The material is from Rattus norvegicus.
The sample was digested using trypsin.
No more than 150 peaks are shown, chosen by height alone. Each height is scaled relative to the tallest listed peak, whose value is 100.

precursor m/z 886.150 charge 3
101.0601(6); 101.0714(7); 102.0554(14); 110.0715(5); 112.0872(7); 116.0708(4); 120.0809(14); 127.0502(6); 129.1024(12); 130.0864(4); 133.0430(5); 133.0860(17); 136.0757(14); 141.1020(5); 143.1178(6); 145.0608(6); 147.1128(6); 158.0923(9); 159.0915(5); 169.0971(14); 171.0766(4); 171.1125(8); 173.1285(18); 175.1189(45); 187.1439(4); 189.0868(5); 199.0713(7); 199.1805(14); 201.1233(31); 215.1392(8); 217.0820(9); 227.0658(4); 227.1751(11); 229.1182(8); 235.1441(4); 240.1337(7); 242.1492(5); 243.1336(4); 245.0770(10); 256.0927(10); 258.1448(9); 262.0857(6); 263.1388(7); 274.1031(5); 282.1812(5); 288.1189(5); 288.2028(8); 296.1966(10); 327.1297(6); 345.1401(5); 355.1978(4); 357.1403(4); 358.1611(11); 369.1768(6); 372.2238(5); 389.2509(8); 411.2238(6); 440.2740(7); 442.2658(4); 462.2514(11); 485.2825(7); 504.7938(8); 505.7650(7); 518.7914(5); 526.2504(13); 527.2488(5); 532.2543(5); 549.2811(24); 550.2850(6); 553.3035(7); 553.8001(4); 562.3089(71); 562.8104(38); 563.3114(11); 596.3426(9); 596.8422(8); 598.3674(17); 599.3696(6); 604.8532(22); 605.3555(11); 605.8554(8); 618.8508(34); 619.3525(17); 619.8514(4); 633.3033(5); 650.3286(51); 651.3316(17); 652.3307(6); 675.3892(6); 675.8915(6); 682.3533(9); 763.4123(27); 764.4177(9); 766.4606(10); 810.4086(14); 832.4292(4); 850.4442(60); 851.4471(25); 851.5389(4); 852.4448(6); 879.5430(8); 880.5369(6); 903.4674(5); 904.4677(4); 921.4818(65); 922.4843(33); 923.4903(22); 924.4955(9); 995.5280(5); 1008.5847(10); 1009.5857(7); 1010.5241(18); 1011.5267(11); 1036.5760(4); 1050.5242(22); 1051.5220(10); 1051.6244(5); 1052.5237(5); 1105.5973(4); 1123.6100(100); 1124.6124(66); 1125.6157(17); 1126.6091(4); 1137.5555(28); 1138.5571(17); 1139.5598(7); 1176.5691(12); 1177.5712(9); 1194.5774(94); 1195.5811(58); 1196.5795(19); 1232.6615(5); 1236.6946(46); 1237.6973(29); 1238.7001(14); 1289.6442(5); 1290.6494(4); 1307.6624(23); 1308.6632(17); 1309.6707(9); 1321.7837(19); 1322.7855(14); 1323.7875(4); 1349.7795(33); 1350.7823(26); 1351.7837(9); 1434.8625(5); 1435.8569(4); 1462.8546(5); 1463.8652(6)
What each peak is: 175.12 [y1 +R]; 288.20 [y2 +L]; 389.25 [y3 +T]; 549.28 [y4 +C[Carbamidomethyl]]; 650.33 [y5 +T]; 763.41 [y6 +L]; 850.44 [y7 +S]; 921.48 [y8 +A]; 1050.52 [y9 +E]; 1137.56 [y10 +S]; 1194.58 [y11 +G]; 1307.66 [y12 +L]; 201.12 [b2 +LS]; 442.27 [b4 +LQ]; 598.37 [b5 +R]; 766.46 [b7 +PA]; 879.54 [b8 +L]; 440.27 [b8 2+]; 1008.58 [b9 +E]; 504.79 [b9 2+]; 1123.61 [b10 +D]; 562.31 [b10 2+]; 1236.69 [b11 +L]; 618.85 [b11 2+]; 1349.78 [b12 +L]; 675.39 [b12 2+]; 1462.85 [b13 +L]; 158.09 [y1-NH3]; 372.22 [y3-NH3]; 532.25 [y4-NH3]; 633.30 [y5-NH3]; 832.43 [y7-H2O]; 903.47 [y8-H2O]; 1176.57 [y11-H2O]; 1289.64 [y12-H2O]; 296.20 [b3-H2O]; 1105.60 [b10-H2O]; 553.30 [b10-H2O 2+]; 1232.66 [b23-H2O 2+]; 173.13 [a2]; 1321.78 [a12]; 1434.86 [a13]; 127.05 [int. GS-H2O]; 141.10 [int. PA-CO]; 143.12 [int. LG-CO]; 145.06 [int. GS]; 169.10 [int. PA]; 171.11 [int. LG]; 187.14 [int. LT-CO]; 189.09 [int. SE-CO]; 199.07 [int. SE-H2O]; 199.18 [int. LL-CO]; 215.14 [int. LT]; 217.08 [int. SE]; 227.07 [int. ED-H2O]; 227.18 [int. LL]; 229.12 [int. DL]; 240.13 [int. LGS-H2O]; 242.15 [int. LQ]; 243.13 [int. LE]; 245.08 [int. ED]; 256.09 [int. GSE-H2O]; 258.14 [int. LGS]; 262.09 [int. TC[Carbamidomethyl]]; 274.10 [int. GSE]; 282.18 [int. PAL]; 288.12 [int. SEA]; 345.14 [int. GSEA]; 358.16 [int. LED]; 411.22 [int. PALE]; 485.28 [int. SLQR]; 526.25 [int. PALED]; 101.07 [immonium Q]; 102.06 [immonium E]; 112.09 [immonium R-NH3]; 133.04 [immonium C(cam)]; 527.25 [int. PALED isotope]; 550.29 [y4 isotope]; 553.80 [b10-H2O 2+ isotope]; 562.81 [b10 2+ isotope]; 563.31 [b10 2+ 2nd isotope]; 599.37 [b5 isotope]; 619.35 [b11 2+ isotope]; 619.85 [b11 2+ 2nd isotope]; 651.33 [y5 isotope]; 652.33 [y5 2nd isotope]; 675.89 [b12 2+ isotope]; 764.42 [y6 isotope]; 851.45 [y7 isotope]; 852.44 [y7 2nd isotope]; 904.47 [y8-H2O isotope]; 922.48 [y8 isotope]; 923.49 [y8 2nd isotope]; 924.50 [y8 3rd isotope]; 1009.59 [b9 isotope]; 1051.52 [y9 isotope]; 1052.52 [y9 2nd isotope]; 1124.61 [b10 isotope]; 1125.62 [b10 2nd isotope]; 1126.61 [b10 3rd isotope]; 1138.56 [y10 isotope]; 1139.56 [y10 2nd isotope]; 1177.57 [y11-H2O isotope]; 1195.58 [y11 isotope]; 1196.58 [y11 2nd isotope]; 1237.70 [b11 isotope]; 1238.70 [b11 2nd isotope]; 1290.65 [y12-H2O isotope]; 1308.66 [y12 isotope]; 1309.67 [y12 2nd isotope]; 1322.79 [a12 isotope]; 1323.79 [a12 2nd isotope]; 1350.78 [b12 isotope]; 1351.78 [b12 2nd isotope]; 1435.86 [a13 isotope]; 1463.87 [b13 isotope]
Best hit: LSLQRPALEDLLLGSEASLTC[Carbamidomethyl]TLR - 0.99
Modified residues: carbamidomethylation on C21; Intensity explained: 87%; Cleavages seen: 20 of 23; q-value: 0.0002; Order not shown by the fragments: L1-S2, L3-Q4, P6-A7